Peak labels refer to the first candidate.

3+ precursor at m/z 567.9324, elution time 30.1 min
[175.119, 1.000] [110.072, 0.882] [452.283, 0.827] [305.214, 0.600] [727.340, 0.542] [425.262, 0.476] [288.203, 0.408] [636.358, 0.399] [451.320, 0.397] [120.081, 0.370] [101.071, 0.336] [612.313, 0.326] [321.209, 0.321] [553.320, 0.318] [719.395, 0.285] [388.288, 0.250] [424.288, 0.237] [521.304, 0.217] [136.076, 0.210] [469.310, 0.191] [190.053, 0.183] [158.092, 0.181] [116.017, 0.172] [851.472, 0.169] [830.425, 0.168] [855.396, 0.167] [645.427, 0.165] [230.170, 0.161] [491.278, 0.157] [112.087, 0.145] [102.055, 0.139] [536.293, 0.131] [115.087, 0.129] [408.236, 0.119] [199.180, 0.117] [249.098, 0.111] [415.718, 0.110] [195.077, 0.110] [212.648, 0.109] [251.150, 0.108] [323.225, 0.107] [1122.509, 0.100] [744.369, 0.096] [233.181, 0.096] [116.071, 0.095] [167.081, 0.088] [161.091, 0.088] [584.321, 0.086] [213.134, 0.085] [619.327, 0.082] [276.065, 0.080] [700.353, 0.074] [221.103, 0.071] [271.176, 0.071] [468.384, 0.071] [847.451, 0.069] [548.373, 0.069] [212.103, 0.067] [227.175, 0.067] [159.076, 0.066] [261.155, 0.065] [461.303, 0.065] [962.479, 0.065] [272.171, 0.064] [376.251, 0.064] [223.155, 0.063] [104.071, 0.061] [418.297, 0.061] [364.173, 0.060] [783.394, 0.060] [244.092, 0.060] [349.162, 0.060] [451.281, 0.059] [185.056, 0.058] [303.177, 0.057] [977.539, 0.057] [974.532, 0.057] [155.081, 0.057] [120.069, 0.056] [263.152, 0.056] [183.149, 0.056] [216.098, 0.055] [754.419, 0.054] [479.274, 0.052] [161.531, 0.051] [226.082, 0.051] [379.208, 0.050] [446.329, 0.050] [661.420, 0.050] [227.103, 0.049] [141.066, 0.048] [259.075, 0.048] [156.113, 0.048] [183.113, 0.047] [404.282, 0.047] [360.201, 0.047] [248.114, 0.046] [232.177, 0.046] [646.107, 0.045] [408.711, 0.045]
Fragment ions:
175.119 → y1
288.203 → y2
425.262 → y3
213.134 → y3²⁺
553.320 → y4
700.353 → y5
452.283 → b1
612.313 → b2
727.340 → b3
855.396 → b4
158.092 → y1-NH3
271.176 → y2-NH3
408.236 → y3-NH3
536.293 → y4-NH3
636.358 → y5-CH4SO
783.394 → y6-CH4SO
424.288 → a1
584.321 → a2
216.098 → int. DQ-CO
223.155 → int. HL-CO
244.092 → int. DQ
251.150 → int. HL
276.065 → int. C[+57.0215]D
379.208 → int. QHL
101.071 → imm(Q)
110.072 → imm(H)
112.087 → imm(R-NH3)
120.081 → imm(F)
305.214 → whole tag
Candidates:
1) [+304.2071]-FC[+57.0215]DQM[+15.9949]M[+15.9949]QHLR (0.99)
Elemental formula: C64[13C]7H113N19[15N]2O21S3 | Monoisotopic mass: 1700.7758 Da | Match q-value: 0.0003 | Protein match: Transformation/transcription domain-associated protein (TRRAP, Q9Y4A5) | Neutral mass: 1700.775 Da | Order taken from the database: none

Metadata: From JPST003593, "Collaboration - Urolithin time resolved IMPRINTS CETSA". Biological source: Homo sapiens. The sample: strain: HEK293; material: cells; fraction: 8. The protease here was trypsin. Peptides were fragmented with HCD and the spectra were recorded on Q Exactive.